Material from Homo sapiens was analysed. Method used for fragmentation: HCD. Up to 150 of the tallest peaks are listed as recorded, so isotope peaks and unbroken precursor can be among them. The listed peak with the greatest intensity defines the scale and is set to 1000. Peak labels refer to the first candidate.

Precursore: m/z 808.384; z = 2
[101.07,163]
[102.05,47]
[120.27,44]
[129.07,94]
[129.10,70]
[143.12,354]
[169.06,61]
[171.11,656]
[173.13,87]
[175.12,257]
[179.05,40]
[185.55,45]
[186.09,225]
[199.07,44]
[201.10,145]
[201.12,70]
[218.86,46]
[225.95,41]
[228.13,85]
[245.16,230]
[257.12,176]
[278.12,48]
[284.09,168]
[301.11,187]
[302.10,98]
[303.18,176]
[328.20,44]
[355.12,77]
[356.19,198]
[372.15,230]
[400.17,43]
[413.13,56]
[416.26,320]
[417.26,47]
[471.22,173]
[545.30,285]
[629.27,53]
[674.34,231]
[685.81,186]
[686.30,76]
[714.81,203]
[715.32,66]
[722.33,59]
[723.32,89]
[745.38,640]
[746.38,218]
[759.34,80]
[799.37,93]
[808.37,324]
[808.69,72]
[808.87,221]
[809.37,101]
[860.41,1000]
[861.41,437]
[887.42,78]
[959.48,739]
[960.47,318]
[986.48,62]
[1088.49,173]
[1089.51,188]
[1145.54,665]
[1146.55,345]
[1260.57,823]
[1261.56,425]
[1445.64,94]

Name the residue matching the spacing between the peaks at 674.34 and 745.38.
Gap 71.04: alanine (A), residue mass 71.04.

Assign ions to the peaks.
- imm(Q), 101.07
- imm(E), 102.05
- int(AG), 129.07
- a2, 143.12
- b2, 171.11
- y1, 175.12
- int(GQ), 186.09
- b3, 228.13
- int(AGQ), 257.12
- int(DGE-18), 284.09
- int(GQD), 301.11
- int(DGE), 302.10
- y2, 303.18
- a4, 328.20
- b4, 356.19
- int(AGQD), 372.15
- y3, 416.26
- y3+i, 417.26
- b5, 471.22
- y4, 545.30
- y5, 674.34
- y12-18(2+), 685.81
- y12-17(2+), 686.30
- y13-17(2+), 714.81
- y13(2+), 723.32
- y6, 745.38
- y6+i, 746.38
- p-18(2+), 799.37
- y7, 860.41
- y7+i, 861.41
- y8, 959.48
- y10, 1145.54
- y10+i, 1146.55
- y11, 1260.57
- y13, 1445.64

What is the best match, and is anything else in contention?
VAGQDGEVDAEELQR
Chance of being right: 0.99

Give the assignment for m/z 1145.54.
The ion y10 gives the peak at m/z 1145.54; it corresponds to the last 10 residues (GEVDAEELQR), charge 1+.

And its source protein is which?
Grancalcin (GCA, P28676), residues 61 to 75.